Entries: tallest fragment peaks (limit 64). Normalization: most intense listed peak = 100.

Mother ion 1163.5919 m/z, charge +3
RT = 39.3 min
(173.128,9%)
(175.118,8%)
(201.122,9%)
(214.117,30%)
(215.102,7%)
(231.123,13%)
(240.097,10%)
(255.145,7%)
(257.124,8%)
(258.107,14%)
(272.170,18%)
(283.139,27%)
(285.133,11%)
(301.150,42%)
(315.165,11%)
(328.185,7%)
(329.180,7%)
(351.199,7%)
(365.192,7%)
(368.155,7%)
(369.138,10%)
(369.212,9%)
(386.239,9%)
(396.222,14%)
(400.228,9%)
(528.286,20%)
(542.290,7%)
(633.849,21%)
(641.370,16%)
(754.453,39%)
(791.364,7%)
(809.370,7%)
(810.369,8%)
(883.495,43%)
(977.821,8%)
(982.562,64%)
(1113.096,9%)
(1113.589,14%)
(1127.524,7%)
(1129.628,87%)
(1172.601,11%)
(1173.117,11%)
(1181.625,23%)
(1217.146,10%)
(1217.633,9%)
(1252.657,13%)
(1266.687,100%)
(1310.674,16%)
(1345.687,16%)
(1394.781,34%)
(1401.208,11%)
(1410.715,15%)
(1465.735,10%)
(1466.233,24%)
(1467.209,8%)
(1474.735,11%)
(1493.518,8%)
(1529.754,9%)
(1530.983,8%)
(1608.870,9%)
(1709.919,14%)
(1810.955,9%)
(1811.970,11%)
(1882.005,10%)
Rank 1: VNSLQQEADAAHTIEATTDVKHFVELIQQPR [0.99]
Modifications: none; Formula: C151H242N44O51; Precursor error: -4.5 ppm; Intensity explained: 83%; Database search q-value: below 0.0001; Order taken from the database: V1-N2, L4-Q5, Q6-E7, A8-D9, T13-E15, D19-V20
Fragment annotation: 175.12 (y1); 272.17 (y2); 400.23 (y3); 528.29 (y4); 641.37 (y5); 754.45 (y6); 883.50 (y7); 982.56 (y8); 1129.63 (y9); 1266.69 (y10); 633.85 (y10++); 1394.78 (y11); 1608.87 (y13); 1709.92 (y14); 1810.96 (y15); 1882.01 (y16); 1113.10 (y19++); 1181.63 (y20++); 1217.15 (y21++); 1252.66 (y22++); 1345.69 (y24++); 214.12 (b2); 301.15 (b3); 542.29 (b5); 1127.52 (b11); 255.15 (y2-NH3); 369.21 (y6-NH3++); 1173.12 (y20-NH3++); 1401.21 (y25-H2O++); 1465.74 (y26-NH3++); 1529.75 (y27-NH3++); 283.14 (b3-H2O); 396.22 (b4-H2O); 173.13 (int SL-CO); 201.12 (int SL); 215.10 (int DV); 240.10 (int QE-H2O); 257.12 (int QQ); 258.11 (int QE); 285.13 (int HF); 315.17 (int NSL); 329.18 (int SLQ); 1113.59 (y19++ 13C); 1466.23 (y26-NH3++ 13C); 1811.97 (y15 13C)

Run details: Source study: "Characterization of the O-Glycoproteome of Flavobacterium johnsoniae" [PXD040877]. The sample under study is from Flavobacterium johnsoniae UW101. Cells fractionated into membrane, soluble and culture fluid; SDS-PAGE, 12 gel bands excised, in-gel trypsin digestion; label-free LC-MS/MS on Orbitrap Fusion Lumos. Sample conditions: strain: UW101; material: soluble fraction; extract: SDS-PAGE gel bands, trypsin digest. Digestion protease: trypsin. Instrument: Orbitrap Fusion Lumos.